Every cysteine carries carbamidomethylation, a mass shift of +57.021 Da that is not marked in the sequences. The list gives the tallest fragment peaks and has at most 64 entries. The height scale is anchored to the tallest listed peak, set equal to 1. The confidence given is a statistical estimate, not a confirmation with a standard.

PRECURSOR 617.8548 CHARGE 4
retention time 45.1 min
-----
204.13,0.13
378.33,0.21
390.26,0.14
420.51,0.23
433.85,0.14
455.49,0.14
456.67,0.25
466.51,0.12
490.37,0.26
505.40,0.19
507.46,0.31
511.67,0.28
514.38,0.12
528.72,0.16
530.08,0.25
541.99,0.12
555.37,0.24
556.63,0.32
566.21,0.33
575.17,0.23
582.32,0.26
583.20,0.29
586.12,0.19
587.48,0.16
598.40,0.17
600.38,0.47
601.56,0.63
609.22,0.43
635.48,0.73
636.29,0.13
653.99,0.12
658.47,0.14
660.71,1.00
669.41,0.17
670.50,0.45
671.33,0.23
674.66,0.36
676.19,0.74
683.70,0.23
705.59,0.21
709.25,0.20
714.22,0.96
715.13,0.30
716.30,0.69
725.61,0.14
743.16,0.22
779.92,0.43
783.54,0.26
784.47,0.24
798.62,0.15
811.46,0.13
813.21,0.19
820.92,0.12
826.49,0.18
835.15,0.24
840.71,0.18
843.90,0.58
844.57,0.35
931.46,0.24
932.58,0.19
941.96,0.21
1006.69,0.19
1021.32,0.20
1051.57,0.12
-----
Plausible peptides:
#1 VQVYPPVGAMSAPTQLQLSLLKK (prob. 90%)
Mods: none
Elemental formula: C113H190N28O31S
Error: +1.1 ppm
Intensity explained: 25%
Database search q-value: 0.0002
Annotation: y19(3+) 660.71, y13(2+) 714.22, y16(2+) 843.90, y12(2+) 670.50, y14(2+) 779.92, b4 490.37, b7 783.54, y18(2+) 941.96, b5 587.48, y7-H2O or b16-H2O(2+) 811.46

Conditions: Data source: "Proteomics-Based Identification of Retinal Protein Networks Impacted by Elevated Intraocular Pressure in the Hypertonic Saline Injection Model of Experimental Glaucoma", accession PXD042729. The sample was sourced from Rattus norvegicus. Recorded for this sample: strain: Brown Norway; material: retina; health: ocular hypertension; treatment: hypertonic saline episcleral vein injection; time: 3 weeks after ocular hypertension. The enzyme used for digestion was trypsin. Note that the instrument was LTQ Orbitrap Velos. The fragment scans are low resolution (about ±0.5 m/z).